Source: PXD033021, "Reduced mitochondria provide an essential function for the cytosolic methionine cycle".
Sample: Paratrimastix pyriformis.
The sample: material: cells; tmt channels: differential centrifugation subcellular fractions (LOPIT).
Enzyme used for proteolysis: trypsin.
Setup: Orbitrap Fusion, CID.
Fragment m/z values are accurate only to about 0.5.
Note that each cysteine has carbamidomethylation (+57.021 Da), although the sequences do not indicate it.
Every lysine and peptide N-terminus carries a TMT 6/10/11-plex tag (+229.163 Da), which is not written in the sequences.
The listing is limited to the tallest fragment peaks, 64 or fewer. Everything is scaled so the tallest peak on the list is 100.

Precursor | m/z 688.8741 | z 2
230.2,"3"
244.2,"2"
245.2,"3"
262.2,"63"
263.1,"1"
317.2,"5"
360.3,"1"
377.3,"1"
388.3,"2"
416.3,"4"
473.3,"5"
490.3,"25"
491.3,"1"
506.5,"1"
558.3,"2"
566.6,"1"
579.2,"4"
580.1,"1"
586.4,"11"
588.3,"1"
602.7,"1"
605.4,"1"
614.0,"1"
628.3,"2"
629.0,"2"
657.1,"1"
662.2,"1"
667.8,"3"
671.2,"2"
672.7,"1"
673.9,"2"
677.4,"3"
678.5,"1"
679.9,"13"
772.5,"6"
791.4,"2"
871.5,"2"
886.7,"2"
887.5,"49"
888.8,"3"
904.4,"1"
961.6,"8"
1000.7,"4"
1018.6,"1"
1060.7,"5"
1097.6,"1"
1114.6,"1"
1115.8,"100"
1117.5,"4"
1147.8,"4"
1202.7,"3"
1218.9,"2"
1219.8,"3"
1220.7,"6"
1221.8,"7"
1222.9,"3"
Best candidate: SVGLWDLN(deam)SR
Probability: 99%
Modifications: deamidation on N8; Calculated monoisotopic mass: 1375.7299 Da; Explained intensity: 78%; Bonds covered: 8 of 9; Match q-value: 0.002; Source protein: Trehalase (PAPYR_6111, A0ABQ8UFV5); Species: Paratrimastix pyriformis; Residues the ladder does not order: G3-L4
Assigned peaks:
- 245.2: y2-NH3
- 262.2: y2
- 317.2: b1
- 377.3: y3
- 388.3: a2
- 416.3: b2
- 490.3: y4
- 491.3: y4 M+1
- 586.4: b4
- 679.9: prec-H2O(2+)
- 772.5: b5
- 791.4: y6
- 887.5: b6
- 961.6: y8
- 1000.7: b7
- 1060.7: y9
- 1115.8: b8
- 1202.7: b9